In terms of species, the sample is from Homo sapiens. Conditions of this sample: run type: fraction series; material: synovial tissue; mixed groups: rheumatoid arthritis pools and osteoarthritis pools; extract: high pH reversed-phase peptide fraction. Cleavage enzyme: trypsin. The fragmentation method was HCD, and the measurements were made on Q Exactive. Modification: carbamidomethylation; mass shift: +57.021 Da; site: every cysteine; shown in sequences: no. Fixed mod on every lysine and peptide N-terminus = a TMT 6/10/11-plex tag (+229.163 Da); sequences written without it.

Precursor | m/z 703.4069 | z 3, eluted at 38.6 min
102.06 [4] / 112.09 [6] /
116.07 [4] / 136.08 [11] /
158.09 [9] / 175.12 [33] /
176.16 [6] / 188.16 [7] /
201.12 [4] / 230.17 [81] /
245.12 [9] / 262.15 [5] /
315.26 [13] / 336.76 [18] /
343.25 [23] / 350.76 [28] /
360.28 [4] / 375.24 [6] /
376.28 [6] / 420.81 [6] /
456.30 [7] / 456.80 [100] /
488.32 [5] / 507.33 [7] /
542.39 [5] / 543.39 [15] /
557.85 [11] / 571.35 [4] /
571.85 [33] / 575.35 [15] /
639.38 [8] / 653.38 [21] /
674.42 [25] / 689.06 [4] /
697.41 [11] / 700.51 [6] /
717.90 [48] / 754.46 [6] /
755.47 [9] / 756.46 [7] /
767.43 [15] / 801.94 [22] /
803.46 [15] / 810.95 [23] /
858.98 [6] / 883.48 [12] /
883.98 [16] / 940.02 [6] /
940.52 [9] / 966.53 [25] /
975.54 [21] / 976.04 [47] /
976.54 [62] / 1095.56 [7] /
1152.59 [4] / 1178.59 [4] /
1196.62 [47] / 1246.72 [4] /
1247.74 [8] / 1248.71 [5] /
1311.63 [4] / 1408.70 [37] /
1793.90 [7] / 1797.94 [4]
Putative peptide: LKPDTEYEVSLISR
ID confidence: 0.99
Mods: only the fixed ones
Precursor mass error: +2.8 ppm
Share of listed intensity explained: 70%
Cleavages seen: 13 of 13
Observed mass: 2107.199 Da
Stretches of unproven order: none
Fragment matches: 175.12 is y1; 262.15 is y2; 375.24 is y3; 488.32 is y4; 575.35 is y5; 674.42 is y6; 803.46 is y7; 966.53 is y8; 1095.56 is y9; 1196.62 is y10; 1311.63 is y11; 1408.70 is y12; 883.48 is y13++; 343.25 is b1; 700.51 is b2; 350.76 is b2++; 456.80 is b4++; 507.33 is b5++; 571.85 is b6++; 653.38 is b7++; 717.90 is b8++; 767.43 is b9++; 810.95 is b10++; 158.09 is y1-NH3; 245.12 is y2-NH3; 801.94 is b10-H2O++; 858.98 is b11-NH3++; 315.26 is a1; 697.41 is precursor-H2O+++; 201.12 is int. SL; 102.06 is E immonium; 112.09 is R-NH3 immonium; 136.08 is Y immonium; 230.17 is intact tag; 883.98 is y13++ 13C